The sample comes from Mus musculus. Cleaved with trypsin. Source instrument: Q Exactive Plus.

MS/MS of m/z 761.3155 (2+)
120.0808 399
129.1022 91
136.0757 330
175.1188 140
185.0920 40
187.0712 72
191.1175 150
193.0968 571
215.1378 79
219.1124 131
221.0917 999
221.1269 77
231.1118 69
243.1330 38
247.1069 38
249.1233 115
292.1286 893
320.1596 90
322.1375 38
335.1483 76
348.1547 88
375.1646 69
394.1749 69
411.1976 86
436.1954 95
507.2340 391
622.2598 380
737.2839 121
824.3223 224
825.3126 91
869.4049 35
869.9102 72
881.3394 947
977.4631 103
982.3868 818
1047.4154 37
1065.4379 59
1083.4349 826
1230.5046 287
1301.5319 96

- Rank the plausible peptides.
  1. GYAFTTGSDDATC[+57.0215]R [99%]

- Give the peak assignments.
  imm(F) at 120.08; imm(Y) at 136.08; y1 at 175.12; int DA at 187.07; int AF-CO at 191.12; a2 at 193.10; int AF at 219.11; b2 at 221.09; int FT-CO at 221.13; int FT-H2O at 231.11; int FT at 249.12; b3 at 292.13; int AFT at 320.16; y2 at 335.15; y3 at 436.20; y4 at 507.23; y5 at 622.26; y6 at 737.28; y7 at 824.32; y8 at 881.34; y9 at 982.39; y10 at 1083.43; y11 at 1230.50; y12 at 1301.53

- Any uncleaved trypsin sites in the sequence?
  There are none.